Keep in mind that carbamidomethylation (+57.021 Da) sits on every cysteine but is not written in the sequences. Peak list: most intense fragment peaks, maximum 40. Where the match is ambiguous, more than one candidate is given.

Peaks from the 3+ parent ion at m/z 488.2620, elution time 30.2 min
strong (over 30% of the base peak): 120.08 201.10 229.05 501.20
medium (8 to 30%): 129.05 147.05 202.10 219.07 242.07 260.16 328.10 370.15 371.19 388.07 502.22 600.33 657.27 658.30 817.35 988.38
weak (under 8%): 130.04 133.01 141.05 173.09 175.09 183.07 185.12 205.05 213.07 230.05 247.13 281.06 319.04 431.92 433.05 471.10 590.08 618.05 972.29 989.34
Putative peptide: DLVFGNCGVLQLK (prob. 99%)
Mods: only the fixed ones; Monoisotopic mass: 1461.7650 Da; Cleavages seen: 10 of 12; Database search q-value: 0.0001; Measured neutral mass: 1461.764 Da; Order not shown by the fragments: D1-L2, G5-N6
Ions assigned: [(147.05, "y1"), (260.16, "y2"), (388.07, "y3"), (501.20, "y4"), (600.33, "y5"), (657.27, "y6"), (817.35, "y7"), (988.38, "y9"), (229.05, "b2"), (328.10, "b3"), (129.05, "y1-H2O"), (242.07, "y2-H2O"), (370.15, "y3-H2O"), (371.19, "y3-NH3"), (201.10, "a2"), (120.08, "imm. F"), (502.22, "y4 M+1"), (658.30, "y6 M+1"), (989.34, "y9 M+1")]

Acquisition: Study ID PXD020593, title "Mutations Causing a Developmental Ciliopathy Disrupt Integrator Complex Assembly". Species listed for the study: Drosophila melanogaster and Homo sapiens. Protease used: trypsin. The spectra were recorded on Orbitrap Fusion. Expect fragment mass errors of up to 0.5 m/z.